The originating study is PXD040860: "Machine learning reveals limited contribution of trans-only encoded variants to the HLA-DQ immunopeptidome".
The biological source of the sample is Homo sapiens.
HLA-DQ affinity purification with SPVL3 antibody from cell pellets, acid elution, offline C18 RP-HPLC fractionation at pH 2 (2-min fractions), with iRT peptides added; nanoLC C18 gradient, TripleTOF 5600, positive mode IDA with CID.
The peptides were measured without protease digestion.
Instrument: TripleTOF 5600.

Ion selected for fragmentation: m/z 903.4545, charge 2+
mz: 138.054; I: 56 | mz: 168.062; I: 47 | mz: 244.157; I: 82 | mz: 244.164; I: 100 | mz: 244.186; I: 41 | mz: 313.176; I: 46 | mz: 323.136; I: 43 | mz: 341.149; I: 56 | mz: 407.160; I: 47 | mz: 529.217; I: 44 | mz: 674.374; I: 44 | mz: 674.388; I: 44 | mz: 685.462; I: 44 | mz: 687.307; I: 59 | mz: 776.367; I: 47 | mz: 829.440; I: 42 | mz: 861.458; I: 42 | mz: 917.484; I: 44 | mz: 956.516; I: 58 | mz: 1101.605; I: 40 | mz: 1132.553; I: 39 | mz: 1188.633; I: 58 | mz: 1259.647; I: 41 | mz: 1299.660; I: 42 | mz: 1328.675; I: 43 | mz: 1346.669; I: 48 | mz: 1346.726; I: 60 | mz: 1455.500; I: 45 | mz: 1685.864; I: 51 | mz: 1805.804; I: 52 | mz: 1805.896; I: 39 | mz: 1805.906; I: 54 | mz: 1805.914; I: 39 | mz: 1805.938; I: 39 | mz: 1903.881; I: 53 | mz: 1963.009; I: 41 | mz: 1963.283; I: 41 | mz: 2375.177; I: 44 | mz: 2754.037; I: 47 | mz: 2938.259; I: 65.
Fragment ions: 244.164 (y2), 341.149 (b4-H2O), 529.217 (b6-H2O), 674.388 (y6), 687.307 (b8-H2O), 776.367 (b9), 917.484 (y8), 1101.605 (y10), 1132.553 (b12), 1188.633 (y11), 1259.647 (y12), 1328.675 (y13-H2O), 1346.669 (y13), 1805.906 (p)
Possible sequences:
1. SPSSTSASALDQPSFVPK (very likely, 90%)
PTMs: none; Mass error: +5.6 ppm; Backbone bonds with an ion: 8 of 17; Protein: mRNA export factor GLE1 (GLE1, Q53GS7); Residues: 70-87; Species: Homo sapiens; Stretches of unproven order: S1-T5, D11-Q12, P13-V16, P17-K18